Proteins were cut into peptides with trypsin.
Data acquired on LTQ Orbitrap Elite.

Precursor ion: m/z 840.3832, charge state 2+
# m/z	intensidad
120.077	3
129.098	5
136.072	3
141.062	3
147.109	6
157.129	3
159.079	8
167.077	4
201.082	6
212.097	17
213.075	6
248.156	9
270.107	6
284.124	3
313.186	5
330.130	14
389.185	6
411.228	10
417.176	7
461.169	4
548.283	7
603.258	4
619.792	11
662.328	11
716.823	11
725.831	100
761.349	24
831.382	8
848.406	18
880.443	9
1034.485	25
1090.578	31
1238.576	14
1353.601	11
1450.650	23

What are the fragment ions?
411.228	y(3)
548.283	y(4)
662.328	y(5)
848.406	y(6)
1034.485	y(7)
1238.576	y(9)
619.792	y(9)^2
1353.601	y(10)
1450.650	y(11)
725.831	y(11)^2
761.349	y(12)^2
159.079	b(2)
716.823	y(11)-18^2
831.382	precursor-18^2
270.107	int PDG
284.124	int APD
417.176	int PDGF
603.258	int PDGFW

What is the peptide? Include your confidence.
ASAPDGFWWNHYTK - almost certain

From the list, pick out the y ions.
y3, y4, y5, y6, y7, y9, y10, y11 and y12.

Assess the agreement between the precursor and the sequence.
The calculated m/z comes out at 840.3837, for an error of -0.6 ppm.